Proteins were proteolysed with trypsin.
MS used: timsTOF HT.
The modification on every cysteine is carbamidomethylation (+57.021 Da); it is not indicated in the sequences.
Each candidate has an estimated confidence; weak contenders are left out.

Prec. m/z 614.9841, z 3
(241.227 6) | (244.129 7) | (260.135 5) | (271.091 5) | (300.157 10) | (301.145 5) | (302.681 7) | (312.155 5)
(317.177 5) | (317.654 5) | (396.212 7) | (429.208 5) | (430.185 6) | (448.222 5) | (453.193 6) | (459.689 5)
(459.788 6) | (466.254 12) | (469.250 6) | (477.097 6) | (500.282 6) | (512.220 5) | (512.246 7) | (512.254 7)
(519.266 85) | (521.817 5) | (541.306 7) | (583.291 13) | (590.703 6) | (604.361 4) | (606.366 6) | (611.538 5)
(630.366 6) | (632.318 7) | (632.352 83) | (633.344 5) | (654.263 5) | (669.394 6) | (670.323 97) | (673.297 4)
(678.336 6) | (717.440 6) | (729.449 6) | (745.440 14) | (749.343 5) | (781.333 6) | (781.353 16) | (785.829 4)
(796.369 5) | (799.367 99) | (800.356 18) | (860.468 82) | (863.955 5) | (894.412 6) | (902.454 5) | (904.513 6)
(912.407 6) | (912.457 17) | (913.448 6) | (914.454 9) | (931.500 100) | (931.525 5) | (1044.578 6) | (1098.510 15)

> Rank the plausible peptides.
RYQAILDALESASMFK [0.99]

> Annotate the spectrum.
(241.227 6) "n/a" | (244.129 7) "n/a" | (260.135 5) "b4++" | (271.091 5) "n/a" | (300.157 10) "LDA internal" | (301.145 5) "n/a" | (302.681 7) "n/a" | (312.155 5) "n/a"
(317.177 5) "n/a" | (317.654 5) "n/a" | (396.212 7) "n/a" | (429.208 5) "n/a" | (430.185 6) "n/a" | (448.222 5) "b3+" | (453.193 6) "n/a" | (459.689 5) "n/a"
(459.788 6) "n/a" | (466.254 12) "b8++" | (469.250 6) "n/a" | (477.097 6) "n/a" | (500.282 6) "n/a" | (512.220 5) "n/a" | (512.246 7) "n/a" | (512.254 7) "y4+"
(519.266 85) "b4+" | (521.817 5) "n/a" | (541.306 7) "n/a" | (583.291 13) "y5+" | (590.703 6) "n/a" | (604.361 4) "a5+" | (606.366 6) "n/a" | (611.538 5) "n/a"
(630.366 6) "n/a" | (632.318 7) "n/a" | (632.352 83) "b5+" | (633.344 5) "n/a" | (654.263 5) "n/a" | (669.394 6) "n/a" | (670.323 97) "y6+" | (673.297 4) "n/a"
(678.336 6) "n/a" | (717.440 6) "a6+" | (729.449 6) "n/a" | (745.440 14) "b6+" | (749.343 5) "n/a" | (781.333 6) "n/a" | (781.353 16) "y7-H2O+" | (785.829 4) "n/a"
(796.369 5) "n/a" | (799.367 99) "y7+" | (800.356 18) "n/a" | (860.468 82) "b7+" | (863.955 5) "n/a" | (894.412 6) "n/a" | (902.454 5) "n/a" | (904.513 6) "n/a"
(912.407 6) "n/a" | (912.457 17) "y8+" | (913.448 6) "n/a" | (914.454 9) "n/a" | (931.500 100) "b8+" | (931.525 5) "n/a" | (1044.578 6) "b9+" | (1098.510 15) "y10+"

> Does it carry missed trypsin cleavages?
The chain stayed uncut after R1, which makes 1.

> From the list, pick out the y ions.
y4, y5, y6, y7, y8 and y10.

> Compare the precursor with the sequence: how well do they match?
Against the calculated m/z of 614.9855, the error is -2.2 ppm.

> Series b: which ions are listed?
b3, b4, b5, b6, b7, b8 and b9.